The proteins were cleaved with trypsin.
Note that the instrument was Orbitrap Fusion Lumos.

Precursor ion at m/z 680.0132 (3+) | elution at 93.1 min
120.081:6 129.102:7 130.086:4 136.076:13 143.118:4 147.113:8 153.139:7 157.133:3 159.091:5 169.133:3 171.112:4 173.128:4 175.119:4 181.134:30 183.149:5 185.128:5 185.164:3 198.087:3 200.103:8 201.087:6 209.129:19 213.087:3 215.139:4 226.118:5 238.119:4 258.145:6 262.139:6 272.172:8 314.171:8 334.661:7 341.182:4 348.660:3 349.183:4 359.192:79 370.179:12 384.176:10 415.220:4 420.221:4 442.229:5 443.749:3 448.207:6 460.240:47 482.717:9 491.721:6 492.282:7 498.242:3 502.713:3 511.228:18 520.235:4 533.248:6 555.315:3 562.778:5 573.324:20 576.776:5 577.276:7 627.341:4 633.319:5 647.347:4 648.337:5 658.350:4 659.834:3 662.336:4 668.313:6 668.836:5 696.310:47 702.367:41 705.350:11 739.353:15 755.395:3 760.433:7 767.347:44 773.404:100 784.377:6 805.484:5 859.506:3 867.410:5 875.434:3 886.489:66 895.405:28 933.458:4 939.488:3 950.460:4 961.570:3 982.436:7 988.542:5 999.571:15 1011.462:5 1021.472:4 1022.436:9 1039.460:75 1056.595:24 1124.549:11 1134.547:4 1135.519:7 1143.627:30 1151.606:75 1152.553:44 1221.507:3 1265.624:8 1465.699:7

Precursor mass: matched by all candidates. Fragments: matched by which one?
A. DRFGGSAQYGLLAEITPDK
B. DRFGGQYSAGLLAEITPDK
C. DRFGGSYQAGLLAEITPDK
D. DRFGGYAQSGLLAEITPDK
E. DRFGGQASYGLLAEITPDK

D, sequence DRFGGYAQSGLLAEITPDK. b and y ions matched: 22 for A, 22 for B, 22 for C, 29 for D and 22 for E.

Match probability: 99%
Peak labels: F immonium at 120.081, y1-H2O at 129.102, y1-NH3 at 130.086, Y immonium at 136.076, GL-CO internal at 143.118, y1 at 147.113, LA-CO internal at 157.133, GL internal at 171.112, LA internal at 185.128, AQ internal at 200.103, AE internal at 201.087, PD internal at 213.087, IT internal at 215.139, SGL internal at 258.145, y2 at 262.139, LAE internal at 314.171, y3-H2O at 341.182, b6 2+ at 348.660, y3 at 359.192, b7 2+ at 384.176, AEIT internal at 415.220, y4-H2O at 442.229, y8 2+ at 443.749, b8 2+ at 448.207, y4 at 460.240, b9-H2O 2+ at 482.717, b9 2+ at 491.721, b10-H2O 2+ at 511.228, b10 2+ at 520.235, b5 at 533.248, y5-H2O at 555.315, y5 at 573.324, b11 2+ at 576.776, b11 2+ isotope at 577.276, y12-H2O 2+ at 627.341, b12 2+ at 633.319, b13-H2O 2+ at 659.834, a6 at 668.313, b13 2+ at 668.836, b6 at 696.310, y6 at 702.367, a7 at 739.353, y7-H2O at 755.395, b7 at 767.347, y7 at 773.404, a8 at 867.410, y17-NH3 2+ at 875.434, y8 at 886.489, b8 at 895.405, b9 at 982.436, y9 at 999.571, a10 at 1011.462, b10-NH3 at 1022.436, b10 at 1039.460, y10 at 1056.595, a11 at 1124.549, b11-NH3 at 1135.519, y11 at 1143.627, b11 at 1152.553, b12 at 1265.624, b14 at 1465.699